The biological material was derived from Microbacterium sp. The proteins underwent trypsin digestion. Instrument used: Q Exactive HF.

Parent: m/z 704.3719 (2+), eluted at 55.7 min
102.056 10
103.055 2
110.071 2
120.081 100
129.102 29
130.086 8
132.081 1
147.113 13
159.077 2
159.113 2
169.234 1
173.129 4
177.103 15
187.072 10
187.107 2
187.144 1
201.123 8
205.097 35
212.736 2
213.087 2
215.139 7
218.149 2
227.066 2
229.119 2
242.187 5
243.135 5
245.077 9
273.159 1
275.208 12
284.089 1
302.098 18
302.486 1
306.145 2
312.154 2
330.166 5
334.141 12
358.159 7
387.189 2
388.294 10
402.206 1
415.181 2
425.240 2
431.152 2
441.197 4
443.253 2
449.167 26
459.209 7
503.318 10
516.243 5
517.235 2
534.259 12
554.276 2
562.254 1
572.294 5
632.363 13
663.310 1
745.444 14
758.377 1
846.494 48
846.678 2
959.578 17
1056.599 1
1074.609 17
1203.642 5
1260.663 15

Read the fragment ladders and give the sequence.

Precursor neutral mass is 1406.729 Da (m/z 704.3719, charge state 2+).

The y series is read from the C-terminus and starts from water plus a proton (19.018):
y1 147.113: +128.095 = K
y2 275.208: +128.095 = K
y3 388.294: +113.086 = L/I
y4 503.318: +115.024 = D
y5 632.363: +129.045 = E
y6 745.444: +113.081 = L/I
y7 846.494: +101.050 = T
y8 959.578: +113.084 = L/I
y9 1074.609: +115.031 = D
y10 1203.642: +129.033 = E
y11 1260.663: +57.021 = G
From the final y ion to the full peptide (MH+): 147.07 = F

Here is the b series, read from the N-terminus and starting from a proton (1.007):
b2 205.097: +204.090 = a gap that could be F + G
b3 334.141: +129.044 = E
b4 449.167: +115.026 = D
b5 562.254: +113.087 = L/I
b6 663.310: +101.056 = T

So the match is FGEDITLEDLKK, and its mass works out to 1406.729 Da. These steps cannot tell L from I.

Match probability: 99%
Peak annotations:
147.113	y1
275.208	y2
388.294	y3
503.318	y4
632.363	y5
745.444	y6
846.494	y7
959.578	y8
1074.609	y9
1203.642	y10
1260.663	y11
205.097	b2
334.141	b3
449.167	b4
562.254	b5
663.310	b6
129.102	y1-18
130.086	y1-17
1056.599	y9-18
431.152	b4-18
758.377	b7-18
177.103	a2
306.145	a3
534.259	a5
159.077	int(GE-28)
187.072	int(GE)
187.144	int(IT-28)
201.123	int(DI-28)
215.139	int(IT)
227.066	int(ED-18)
229.119	int(DI)
242.187	int(LK)
243.135	int(LE)
245.077	int(ED)
284.089	int(GED-18)
302.098	int(GED)
312.154	int(DIT-18)
330.166	int(DIT)
358.159	int(EDI)
415.181	int(GEDI)
443.253	int(DITL)
459.209	int(EDIT)
102.056	Imm-E
120.081	Imm-F